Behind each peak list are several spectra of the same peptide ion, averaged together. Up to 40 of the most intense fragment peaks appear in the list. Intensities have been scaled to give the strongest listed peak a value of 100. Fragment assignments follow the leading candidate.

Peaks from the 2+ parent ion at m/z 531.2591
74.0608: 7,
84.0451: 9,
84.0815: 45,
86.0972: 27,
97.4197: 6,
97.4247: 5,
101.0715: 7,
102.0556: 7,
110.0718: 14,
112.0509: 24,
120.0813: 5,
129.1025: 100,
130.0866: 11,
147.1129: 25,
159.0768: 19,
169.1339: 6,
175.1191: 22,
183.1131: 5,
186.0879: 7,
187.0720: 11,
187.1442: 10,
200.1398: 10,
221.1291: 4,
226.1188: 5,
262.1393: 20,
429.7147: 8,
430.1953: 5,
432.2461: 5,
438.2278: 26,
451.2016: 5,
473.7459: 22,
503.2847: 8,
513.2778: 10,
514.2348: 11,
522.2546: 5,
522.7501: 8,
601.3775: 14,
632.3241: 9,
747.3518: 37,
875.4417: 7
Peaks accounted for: 147.1129 is y1 +K; 262.1393 is y2 +D; 432.2461 is y4 +GI; 503.2847 is y5 +A; 632.3241 is y6 +Q[Deamidated]; 747.3518 is y7 +D; 875.4417 is y8 +K; 438.2278 is y8 2+; 473.7459 is y9 2+ +A; 187.0720 is b2 +DA; 430.1953 is b4 +KD; 129.1025 is y1-H2O; 130.0866 is y1-NH3; 429.7147 is y8-NH3 2+; 159.0768 is a2; 522.2546 is precursor-H2O 2+; 522.7501 is precursor-NH3 2+; 200.1398 is internal AK; 84.0815 is immonium K-NH3; 86.0972 is immonium L/I
Matches:
  DAKDQ[Deamidated]AGIDK (0.99)
PTMs: deamidation on Q5
Formula: C43H72N12O19
Intensity explained: 69%
Cleavages seen: 8 of 9
Residues whose order the peaks leave open: G7-I8

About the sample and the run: The sample analysed here came from Escherichia coli. Ions fragmented via HCD.